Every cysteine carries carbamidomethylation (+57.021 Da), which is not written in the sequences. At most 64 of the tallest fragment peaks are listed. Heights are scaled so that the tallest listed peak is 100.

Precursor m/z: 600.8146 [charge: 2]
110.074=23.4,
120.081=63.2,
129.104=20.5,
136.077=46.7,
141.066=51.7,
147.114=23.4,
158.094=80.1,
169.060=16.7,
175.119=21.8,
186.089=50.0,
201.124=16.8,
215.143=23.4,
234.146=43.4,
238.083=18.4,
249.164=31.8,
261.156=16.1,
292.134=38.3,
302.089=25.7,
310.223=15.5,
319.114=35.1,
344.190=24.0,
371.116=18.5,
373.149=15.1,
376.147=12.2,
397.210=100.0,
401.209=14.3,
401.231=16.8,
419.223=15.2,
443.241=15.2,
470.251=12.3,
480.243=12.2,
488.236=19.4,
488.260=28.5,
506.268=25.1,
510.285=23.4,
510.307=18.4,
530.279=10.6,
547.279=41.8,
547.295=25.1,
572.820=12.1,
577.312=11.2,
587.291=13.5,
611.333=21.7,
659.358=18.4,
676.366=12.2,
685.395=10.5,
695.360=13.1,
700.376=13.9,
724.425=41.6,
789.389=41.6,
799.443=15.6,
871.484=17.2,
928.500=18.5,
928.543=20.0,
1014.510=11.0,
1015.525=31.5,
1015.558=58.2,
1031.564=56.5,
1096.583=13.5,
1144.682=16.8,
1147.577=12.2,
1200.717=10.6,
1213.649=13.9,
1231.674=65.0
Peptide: NASGFLTIYSK
Probability correct: 99%
Competing matches: -
PTMs: none; Molecular formula: C55H85N13O17; Explained intensity: 37%; Backbone bonds with an ion: 9 of 10; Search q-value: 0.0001; Organism: Mus musculus; Residues the ladder does not order: N1-A2
Peak labels:
ion	m/z
y1	147.114
y2	234.146
y3	397.210
y4	510.285
y5	611.333
y6	724.425
y7	871.484
y8	928.500
y9	1015.558
b2	186.089
y1-H2O	129.104
b2-NH3	169.060
a2	158.094
immonium F	120.081
immonium Y	136.077

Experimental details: The sample was sourced from Mus musculus. Conditions of this sample: material: testis; genotype: PRSS37-EGFP knock-in heterozygous; extract: anti-GFP immunoprecipitation. Proteolysis was carried out with trypsin. Acquisition instrument: TripleTOF 5600.